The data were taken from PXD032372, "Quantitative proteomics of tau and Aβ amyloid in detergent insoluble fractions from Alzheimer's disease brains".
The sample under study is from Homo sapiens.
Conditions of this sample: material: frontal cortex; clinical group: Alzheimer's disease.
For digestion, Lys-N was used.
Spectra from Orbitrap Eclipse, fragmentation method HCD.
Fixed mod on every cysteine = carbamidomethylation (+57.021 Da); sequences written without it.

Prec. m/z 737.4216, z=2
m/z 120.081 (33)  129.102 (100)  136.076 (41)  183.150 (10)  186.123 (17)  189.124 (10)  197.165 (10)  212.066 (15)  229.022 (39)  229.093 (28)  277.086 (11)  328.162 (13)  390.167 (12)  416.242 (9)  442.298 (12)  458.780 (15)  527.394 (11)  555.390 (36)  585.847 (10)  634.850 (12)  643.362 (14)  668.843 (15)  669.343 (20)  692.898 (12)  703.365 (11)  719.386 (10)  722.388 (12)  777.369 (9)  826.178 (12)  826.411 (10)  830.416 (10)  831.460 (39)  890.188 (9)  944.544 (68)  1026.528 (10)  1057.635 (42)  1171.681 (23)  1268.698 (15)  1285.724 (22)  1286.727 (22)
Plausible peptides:
- KTVLIM[Oxidation]ELINNVA [almost certain]
Molecular formula: C65H116N16O20S
Explained intensity: 45%
Bond coverage: 8 of 12
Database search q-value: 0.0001
Protein match: ATP synthase F(1) complex subunit beta, mitochondrial (ATP5F1B, P06576)
Residues: 212-224
Protein's organism: Homo sapiens
Observed mass: 1472.829 Da
Order taken from the database: K1-L4, M6-E7
Ion assignments: 189.124 (y2), 328.162 (int(NNV)), 390.167 (int(IM[Oxidation]E)), 416.242 (b7^2+), 442.298 (b4), 527.394 (a5), 555.390 (b5), 634.850 (b11-NH3^2+), 643.362 (b11^2+), 692.898 (b12^2+), 831.460 (b7), 944.544 (b8), 1057.635 (b9), 1171.681 (b10), 1268.698 (b11-NH3), 1285.724 (b11), 1286.727 (b11 isotope)